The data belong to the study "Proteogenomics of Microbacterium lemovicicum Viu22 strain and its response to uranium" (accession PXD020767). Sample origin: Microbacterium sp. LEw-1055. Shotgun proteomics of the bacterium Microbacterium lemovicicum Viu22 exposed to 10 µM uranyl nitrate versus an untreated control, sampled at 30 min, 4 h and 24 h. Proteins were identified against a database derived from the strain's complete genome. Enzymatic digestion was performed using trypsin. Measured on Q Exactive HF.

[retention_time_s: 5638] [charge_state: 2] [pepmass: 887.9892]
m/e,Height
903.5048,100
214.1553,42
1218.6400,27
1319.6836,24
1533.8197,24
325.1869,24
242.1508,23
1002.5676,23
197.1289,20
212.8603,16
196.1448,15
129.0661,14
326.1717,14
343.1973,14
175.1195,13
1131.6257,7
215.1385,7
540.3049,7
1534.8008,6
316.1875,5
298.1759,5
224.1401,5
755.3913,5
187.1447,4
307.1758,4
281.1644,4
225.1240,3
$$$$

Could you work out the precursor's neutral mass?
1773.964 Da = 2 × (m/z − 1.00728).

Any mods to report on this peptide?
No, nothing to report.

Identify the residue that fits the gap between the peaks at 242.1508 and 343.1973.
The interval measures 101.0465 and matches threonine (T), residue mass 101.0477.

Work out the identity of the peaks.
175.1195 y1; 903.5048 y9; 1002.5676 y10; 1131.6257 y11; 1218.6400 y12; 1319.6836 y13; 1533.8197 y15; 242.1508 b2; 343.1973 b3; 224.1401 b2-H2O; 225.1240 b2-NH3; 325.1869 b3-H2O; 326.1717 b3-NH3; 540.3049 b5-NH3; 755.3913 b7-H2O; 214.1553 a2; 129.0661 AG internal; 187.1447 IT-CO internal; 197.1289 VP internal; 215.1385 IT internal; 298.1759 TLT-H2O internal; 316.1875 TLT internal

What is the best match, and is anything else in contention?
QITLTSEVPAGATIAFR
Posterior probability: 99%

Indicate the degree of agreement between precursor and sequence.
The calculated m/z equals 887.9885; accordingly, the error equals +0.8 ppm.

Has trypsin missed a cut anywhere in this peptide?
No, none.

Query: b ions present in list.
b2 and b3.

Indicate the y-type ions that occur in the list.
y1, y9, y10, y11, y12, y13 and y15.